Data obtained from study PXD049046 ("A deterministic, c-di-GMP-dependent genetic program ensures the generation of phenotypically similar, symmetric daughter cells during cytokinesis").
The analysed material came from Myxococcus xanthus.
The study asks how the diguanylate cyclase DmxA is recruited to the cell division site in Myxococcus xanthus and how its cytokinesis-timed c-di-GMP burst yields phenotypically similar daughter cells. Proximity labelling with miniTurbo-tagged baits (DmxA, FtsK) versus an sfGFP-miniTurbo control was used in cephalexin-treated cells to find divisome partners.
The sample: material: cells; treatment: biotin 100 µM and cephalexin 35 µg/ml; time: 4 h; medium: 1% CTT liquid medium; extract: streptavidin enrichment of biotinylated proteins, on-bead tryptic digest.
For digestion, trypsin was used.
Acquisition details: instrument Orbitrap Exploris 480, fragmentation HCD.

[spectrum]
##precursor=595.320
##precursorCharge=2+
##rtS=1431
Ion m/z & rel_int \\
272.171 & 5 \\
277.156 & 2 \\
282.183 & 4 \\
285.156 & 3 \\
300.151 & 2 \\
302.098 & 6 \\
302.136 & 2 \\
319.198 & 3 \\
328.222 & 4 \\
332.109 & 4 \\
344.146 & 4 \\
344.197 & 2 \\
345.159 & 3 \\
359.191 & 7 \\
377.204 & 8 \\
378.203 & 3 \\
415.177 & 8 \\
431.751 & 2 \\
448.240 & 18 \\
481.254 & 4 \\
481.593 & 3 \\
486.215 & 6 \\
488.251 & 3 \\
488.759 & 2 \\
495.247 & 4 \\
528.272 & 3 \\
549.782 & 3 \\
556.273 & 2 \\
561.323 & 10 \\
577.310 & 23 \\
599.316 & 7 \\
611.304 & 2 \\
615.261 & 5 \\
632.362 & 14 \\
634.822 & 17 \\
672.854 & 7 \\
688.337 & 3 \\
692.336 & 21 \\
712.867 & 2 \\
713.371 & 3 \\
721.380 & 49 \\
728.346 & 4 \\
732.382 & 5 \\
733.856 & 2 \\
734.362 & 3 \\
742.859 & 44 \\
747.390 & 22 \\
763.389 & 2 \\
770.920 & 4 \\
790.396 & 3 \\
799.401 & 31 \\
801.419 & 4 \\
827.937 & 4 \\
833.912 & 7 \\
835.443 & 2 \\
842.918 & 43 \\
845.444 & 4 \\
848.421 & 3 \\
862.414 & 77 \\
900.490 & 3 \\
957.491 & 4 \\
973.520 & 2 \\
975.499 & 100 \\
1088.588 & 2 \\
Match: TLIDDALAETK 0.99
Molecular formula: C51H88N12O20 | Theoretical neutral mass: 1188.6238 Da | Cleavages seen: 8 of 10 | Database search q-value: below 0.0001 | Source protein: Phosphate acyltransferase (plsX, A0A4Y6CLB4) | Neutral mass: 1188.625 Da | Order not shown by the fragments: E9-K11
Peak assignments: 377.204 [y3] | 448.240 [y4] | 561.323 [y5] | 632.362 [y6] | 747.390 [y7] | 862.414 [y8] | 975.499 [y9] | 488.251 [y9++] | 1088.588 [y10] | 328.222 [b3] | 359.191 [y3-H2O] | 957.491 [y9-H2O] | 611.304 [b6-H2O] | 302.098 [internal DDA] | 302.136 [internal AET] | 344.146 [internal IDD]